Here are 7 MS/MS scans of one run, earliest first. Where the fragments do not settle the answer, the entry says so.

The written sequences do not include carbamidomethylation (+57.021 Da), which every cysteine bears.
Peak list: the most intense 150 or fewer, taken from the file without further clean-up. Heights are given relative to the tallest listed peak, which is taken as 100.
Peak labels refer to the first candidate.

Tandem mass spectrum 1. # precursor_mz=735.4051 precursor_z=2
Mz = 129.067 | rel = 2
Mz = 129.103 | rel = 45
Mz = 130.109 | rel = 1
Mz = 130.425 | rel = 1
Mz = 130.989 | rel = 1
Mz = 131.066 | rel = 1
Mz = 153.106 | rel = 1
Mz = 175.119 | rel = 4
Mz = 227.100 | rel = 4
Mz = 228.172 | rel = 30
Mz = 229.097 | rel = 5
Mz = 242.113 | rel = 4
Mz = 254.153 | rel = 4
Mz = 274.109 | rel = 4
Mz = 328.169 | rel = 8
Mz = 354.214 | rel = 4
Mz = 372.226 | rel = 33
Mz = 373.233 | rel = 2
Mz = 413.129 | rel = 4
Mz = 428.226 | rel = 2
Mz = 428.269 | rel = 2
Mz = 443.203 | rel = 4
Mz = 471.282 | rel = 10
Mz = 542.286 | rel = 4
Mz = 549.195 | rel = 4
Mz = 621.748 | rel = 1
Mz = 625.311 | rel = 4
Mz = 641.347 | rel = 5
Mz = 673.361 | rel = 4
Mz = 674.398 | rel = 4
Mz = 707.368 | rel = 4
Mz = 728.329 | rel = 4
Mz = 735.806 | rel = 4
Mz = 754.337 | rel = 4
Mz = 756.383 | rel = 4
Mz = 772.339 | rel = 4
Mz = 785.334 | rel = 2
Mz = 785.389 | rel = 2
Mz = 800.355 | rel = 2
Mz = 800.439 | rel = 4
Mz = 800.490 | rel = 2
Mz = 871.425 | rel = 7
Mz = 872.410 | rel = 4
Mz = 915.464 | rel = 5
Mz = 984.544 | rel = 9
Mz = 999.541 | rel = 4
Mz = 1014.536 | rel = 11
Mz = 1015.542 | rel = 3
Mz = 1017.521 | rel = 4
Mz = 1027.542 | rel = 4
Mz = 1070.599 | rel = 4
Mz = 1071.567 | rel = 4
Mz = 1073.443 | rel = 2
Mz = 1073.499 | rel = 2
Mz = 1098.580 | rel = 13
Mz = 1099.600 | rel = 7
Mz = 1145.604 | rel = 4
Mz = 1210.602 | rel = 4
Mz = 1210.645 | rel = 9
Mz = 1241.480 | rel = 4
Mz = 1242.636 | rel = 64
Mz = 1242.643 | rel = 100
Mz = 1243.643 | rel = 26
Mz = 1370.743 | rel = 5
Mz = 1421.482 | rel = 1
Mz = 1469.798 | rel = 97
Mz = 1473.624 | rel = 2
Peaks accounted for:
mz,ion
372.226,y4
800.439,y8
915.464,y9 +D
1014.536,y10 +V
1145.604,y11 +M
1242.643,y12 +P
1370.743,y13 +K
228.172,b2 +VK
999.541,b9
1098.580,b10 +V
129.103,y1-H2O
354.214,y4-H2O
1070.599,a10
1469.798,p
254.153,VPG internal
328.169,PMV internal
373.233,y4 isotope
1015.542,y10 isotope
1243.643,y12 isotope
What it could be:
  VKPMVDESIVPGAK, probability 0.99
Cleavages seen: 8 of 13

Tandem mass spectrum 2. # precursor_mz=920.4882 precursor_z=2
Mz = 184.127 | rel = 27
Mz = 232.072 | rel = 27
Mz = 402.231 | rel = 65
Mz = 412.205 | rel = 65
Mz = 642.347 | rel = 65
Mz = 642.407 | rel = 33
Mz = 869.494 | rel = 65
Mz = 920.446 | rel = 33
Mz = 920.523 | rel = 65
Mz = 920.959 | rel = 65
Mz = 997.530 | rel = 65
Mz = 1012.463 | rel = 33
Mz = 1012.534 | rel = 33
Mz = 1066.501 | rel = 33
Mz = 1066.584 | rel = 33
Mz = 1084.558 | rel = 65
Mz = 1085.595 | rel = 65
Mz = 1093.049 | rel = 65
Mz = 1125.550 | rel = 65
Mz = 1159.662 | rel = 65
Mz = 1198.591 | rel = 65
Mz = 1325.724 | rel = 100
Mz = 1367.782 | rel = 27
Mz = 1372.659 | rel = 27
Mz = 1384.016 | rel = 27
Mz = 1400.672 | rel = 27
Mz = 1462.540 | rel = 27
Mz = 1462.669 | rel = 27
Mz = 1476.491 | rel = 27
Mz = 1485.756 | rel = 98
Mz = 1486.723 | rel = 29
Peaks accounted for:
mz,ion
642.347,y6
869.494,y8 +NL
997.530,y10 +GA
1084.558,y11 +S
1325.724,y14 +GAL
1485.756,y15 +C
1066.584,y11-H2O
What it could be:
  LGIACGALSGANLAPEVAR, probability 0.90
Cleavages seen: 6 of 18

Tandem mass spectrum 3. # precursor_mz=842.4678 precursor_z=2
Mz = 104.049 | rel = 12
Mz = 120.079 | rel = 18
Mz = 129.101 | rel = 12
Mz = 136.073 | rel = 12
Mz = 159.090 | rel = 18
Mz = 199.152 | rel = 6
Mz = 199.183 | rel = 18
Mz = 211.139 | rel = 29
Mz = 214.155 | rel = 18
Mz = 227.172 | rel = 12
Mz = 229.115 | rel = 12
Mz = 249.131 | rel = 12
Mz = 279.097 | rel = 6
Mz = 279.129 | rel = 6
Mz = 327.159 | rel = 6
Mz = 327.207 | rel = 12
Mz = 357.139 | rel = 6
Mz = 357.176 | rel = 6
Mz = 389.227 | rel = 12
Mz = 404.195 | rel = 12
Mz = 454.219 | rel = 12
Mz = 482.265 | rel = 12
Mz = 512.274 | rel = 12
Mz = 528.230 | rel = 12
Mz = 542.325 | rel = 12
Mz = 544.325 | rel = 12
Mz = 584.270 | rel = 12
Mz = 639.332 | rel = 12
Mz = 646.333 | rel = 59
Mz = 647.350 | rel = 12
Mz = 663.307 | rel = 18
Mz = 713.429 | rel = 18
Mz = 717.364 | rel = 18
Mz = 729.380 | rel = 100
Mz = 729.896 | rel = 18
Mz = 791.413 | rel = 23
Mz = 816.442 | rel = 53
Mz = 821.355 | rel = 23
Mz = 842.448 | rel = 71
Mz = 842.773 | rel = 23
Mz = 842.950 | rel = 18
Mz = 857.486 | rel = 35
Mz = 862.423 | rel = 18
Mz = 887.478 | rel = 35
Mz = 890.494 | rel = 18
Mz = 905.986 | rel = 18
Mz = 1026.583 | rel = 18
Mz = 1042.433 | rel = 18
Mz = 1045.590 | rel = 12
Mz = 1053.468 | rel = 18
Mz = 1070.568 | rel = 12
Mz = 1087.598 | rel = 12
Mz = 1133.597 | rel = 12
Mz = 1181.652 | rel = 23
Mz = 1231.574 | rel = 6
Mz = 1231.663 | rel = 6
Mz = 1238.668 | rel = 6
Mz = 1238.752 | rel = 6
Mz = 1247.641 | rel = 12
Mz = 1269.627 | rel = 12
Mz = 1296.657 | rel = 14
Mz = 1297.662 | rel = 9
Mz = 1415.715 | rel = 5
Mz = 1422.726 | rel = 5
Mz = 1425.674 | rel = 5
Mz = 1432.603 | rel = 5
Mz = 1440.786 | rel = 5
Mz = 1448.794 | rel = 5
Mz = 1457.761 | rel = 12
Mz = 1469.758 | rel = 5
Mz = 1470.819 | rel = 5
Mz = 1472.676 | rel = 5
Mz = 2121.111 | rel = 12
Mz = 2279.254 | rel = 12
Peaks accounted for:
mz,ion
713.429,y6
857.486,y8 +GS
1133.597,y10 +EF
1247.641,y11 +N
1457.761,y13 +PL
729.380,y13++
199.183,a2
120.079,F immonium
What it could be:
  LIPLNEFGSPQLDIK, probability 0.90
Cleavages seen: 5 of 14

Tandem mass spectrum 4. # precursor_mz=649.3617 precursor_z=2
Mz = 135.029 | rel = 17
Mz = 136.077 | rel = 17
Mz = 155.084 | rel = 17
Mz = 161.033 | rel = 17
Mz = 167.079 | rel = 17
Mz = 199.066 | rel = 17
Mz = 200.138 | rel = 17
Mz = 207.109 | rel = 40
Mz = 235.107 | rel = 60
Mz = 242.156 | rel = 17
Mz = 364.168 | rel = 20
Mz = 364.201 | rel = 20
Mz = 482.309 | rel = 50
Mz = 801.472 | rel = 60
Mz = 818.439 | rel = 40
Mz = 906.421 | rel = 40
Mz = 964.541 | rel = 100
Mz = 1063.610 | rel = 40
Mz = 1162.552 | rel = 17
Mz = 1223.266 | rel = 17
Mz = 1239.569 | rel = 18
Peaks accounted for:
mz,ion
801.472,y7
964.541,y8 +Y
1063.610,y9 +V
235.107,b2 +SF
136.077,Y immonium
What it could be:
  SFVYNISNLLK, probability 0.90
Cleavages seen: 3 of 10

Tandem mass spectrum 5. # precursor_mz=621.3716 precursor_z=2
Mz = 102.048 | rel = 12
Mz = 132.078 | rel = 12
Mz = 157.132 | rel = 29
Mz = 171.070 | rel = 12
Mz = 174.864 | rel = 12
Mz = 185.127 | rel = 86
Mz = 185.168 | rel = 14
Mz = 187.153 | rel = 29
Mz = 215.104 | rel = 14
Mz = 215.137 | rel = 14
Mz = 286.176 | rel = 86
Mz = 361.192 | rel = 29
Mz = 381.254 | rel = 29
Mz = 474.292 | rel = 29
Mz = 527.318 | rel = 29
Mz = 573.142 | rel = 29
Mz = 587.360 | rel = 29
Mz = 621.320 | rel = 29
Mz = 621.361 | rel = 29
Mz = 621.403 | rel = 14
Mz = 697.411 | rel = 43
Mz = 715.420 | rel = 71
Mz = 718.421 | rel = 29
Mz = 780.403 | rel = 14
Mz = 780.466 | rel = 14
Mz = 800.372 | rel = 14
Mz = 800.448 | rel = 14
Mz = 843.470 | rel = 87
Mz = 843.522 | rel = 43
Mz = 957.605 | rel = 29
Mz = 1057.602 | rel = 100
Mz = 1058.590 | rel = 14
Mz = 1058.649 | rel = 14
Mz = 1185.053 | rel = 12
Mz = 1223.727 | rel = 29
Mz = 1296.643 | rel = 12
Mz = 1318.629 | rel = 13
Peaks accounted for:
mz,ion
361.192,y2 +WR
474.292,y3 +L
587.360,y4 +I
715.420,y5 +Q
843.470,y6 +Q
1057.602,y8 +TL
185.127,b2 +AI
286.176,b3 +T
527.318,b5 +LQ
381.254,b4-H2O
157.132,a2
215.137,IT internal
What it could be:
  AITLQQILWR, probability 0.99
Cleavages seen: 7 of 9

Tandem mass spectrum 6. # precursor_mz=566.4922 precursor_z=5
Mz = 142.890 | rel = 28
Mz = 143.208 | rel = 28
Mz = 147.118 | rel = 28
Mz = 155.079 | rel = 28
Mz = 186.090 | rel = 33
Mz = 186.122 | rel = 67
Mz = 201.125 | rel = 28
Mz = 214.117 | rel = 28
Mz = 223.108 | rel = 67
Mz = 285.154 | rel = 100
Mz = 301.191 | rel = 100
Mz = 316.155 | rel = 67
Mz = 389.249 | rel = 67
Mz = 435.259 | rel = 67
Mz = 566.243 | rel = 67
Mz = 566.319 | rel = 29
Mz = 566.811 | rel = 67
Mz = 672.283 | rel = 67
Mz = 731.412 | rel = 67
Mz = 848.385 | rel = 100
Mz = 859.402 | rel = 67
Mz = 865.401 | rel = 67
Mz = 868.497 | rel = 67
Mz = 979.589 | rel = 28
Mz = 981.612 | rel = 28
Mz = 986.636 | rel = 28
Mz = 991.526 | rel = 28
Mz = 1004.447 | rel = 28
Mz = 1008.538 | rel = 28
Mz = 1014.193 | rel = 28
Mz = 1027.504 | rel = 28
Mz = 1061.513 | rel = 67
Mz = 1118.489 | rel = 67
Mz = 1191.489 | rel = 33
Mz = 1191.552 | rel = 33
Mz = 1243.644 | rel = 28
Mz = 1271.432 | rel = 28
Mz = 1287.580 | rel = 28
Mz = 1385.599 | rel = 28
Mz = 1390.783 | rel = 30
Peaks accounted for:
mz,ion
301.191,y3 +PGK
214.117,b2 +NV
285.154,b3 +A
1061.513,b9
1287.580,b11 +PE
859.402,b15++
868.497,y9-NH3
1385.599,b12-NH3
186.122,a2
What it could be:
  NVADYDRINPEDTVDILGLTELAPGK, probability 0.60

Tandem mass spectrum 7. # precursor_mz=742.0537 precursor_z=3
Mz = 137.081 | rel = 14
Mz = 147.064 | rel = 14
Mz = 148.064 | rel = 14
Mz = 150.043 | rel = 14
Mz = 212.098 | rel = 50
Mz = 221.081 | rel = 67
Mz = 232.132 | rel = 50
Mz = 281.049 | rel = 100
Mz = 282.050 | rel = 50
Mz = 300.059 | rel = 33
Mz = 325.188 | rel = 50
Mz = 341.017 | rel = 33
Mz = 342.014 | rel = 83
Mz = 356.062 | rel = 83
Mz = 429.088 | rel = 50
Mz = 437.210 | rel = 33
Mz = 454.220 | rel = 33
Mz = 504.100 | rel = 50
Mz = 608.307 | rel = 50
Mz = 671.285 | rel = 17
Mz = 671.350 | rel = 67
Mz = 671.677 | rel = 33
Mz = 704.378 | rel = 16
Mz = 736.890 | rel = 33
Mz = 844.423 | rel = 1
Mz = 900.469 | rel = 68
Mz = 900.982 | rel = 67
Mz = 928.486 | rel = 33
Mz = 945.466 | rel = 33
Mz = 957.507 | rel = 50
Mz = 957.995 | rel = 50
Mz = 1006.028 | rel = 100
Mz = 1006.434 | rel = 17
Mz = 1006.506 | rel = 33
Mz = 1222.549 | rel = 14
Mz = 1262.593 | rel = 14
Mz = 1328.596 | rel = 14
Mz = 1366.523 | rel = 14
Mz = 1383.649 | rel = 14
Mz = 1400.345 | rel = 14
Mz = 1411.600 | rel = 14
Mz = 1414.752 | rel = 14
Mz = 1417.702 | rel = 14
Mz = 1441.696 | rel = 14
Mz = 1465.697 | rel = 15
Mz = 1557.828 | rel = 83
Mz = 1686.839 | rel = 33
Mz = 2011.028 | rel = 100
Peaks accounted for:
mz,ion
608.307,y10++
1557.828,y14
1686.839,y15 +E
900.469,y16++ +L
957.507,y17++ +N
2011.028,y18 +P
1006.028,y18++
671.350,y5-H2O
325.188,PNL internal
What it could be:
  GGVPNLESAALAILNDWRDGR, probability 0.90
Cleavages seen: 6 of 20

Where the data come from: Cells lysed, protein cleaned on 1D SDS-PAGE gel, trypsin digestion; nanoLC C18, 45 min gradient, TripleTOF 6600plus in SWATH mode, spectral library from gel slices. Sample conditions: organism: Schwanniomyces etchellsii; strain: CECT 11406; material: yeast cells. The digesting enzyme was trypsin. Which instrument? TripleTOF 6600+.